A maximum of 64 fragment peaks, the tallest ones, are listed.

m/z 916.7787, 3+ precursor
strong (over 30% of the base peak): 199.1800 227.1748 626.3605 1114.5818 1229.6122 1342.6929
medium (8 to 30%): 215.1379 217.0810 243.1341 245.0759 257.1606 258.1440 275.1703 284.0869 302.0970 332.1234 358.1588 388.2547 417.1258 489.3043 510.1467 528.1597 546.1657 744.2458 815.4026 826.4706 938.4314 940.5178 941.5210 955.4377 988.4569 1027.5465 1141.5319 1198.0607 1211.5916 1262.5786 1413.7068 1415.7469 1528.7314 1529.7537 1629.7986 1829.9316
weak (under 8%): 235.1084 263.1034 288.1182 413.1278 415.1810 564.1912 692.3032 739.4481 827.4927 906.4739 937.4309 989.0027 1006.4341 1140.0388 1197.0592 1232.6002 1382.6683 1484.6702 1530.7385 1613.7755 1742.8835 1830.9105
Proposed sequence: LLEDGEDFSLTDALDSSNSLHTIQK
Estimated confidence: 0.99
Modifications: none
Elemental formula: C117H186N30O46
Mass error: +0.2 ppm
Matched intensity: 76%
Backbone bonds with an ion: 19 of 24
Order not shown by the fragments: D4-D7, Q24-K25
What each peak is:
ion	m/z
y2	275.1703
y3	388.2547
y4	489.3043
y5	626.3605
y6	739.4481
y7	826.4706
y8	940.5178
y9	1027.5465
y10	1114.5818
y11	1229.6122
y12	1342.6929
y13	1413.7068
y14	1528.7314
y15	1629.7986
y15++	815.4026
y16	1742.8835
y17	1829.9316
y18++	989.0027
y22++	1197.0592
b2	227.1748
b9	1006.4341
y2-H2O	257.1606
y2-NH3	258.1440
y11-H2O	1211.5916
y17-H2O++	906.4739
a2	199.1800
internal LT	215.1379
internal TD	217.0810
internal FS	235.1084
internal LE	243.1341
internal ED	245.0759
internal DF	263.1034
internal EDG-H2O	284.0869
internal TDA	288.1182
internal EDG	302.0970
internal LED	358.1588
internal LEDG	415.1810
internal DGED	417.1258
y8 isotope	941.5210

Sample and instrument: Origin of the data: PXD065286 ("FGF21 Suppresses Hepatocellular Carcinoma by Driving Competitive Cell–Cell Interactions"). The origin of the sample is Canis lupus familiaris. The study asks how oncogenic hepatocytes trigger cell competition through FGF21, and whether S-nitrosylation of ASK1 drives this. This proteomics run maps S-nitrosylated cysteines on FLAG-tagged canine ASK1 from MDCK cells after tetracycline-induced Scrib knockdown. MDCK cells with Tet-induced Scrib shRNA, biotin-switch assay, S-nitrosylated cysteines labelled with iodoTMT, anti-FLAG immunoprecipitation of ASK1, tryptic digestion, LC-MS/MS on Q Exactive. Experimental condition: strain: MDCK; material: cells; genotype: FLAG-tagged ASK1 stable expression with tetracycline-inducible Scrib shRNA; extract: biotin switch, anti-FLAG immunoprecipitation of ASK1, trypsin digest. Protease for the digest: trypsin. Acquisition was done on Q Exactive.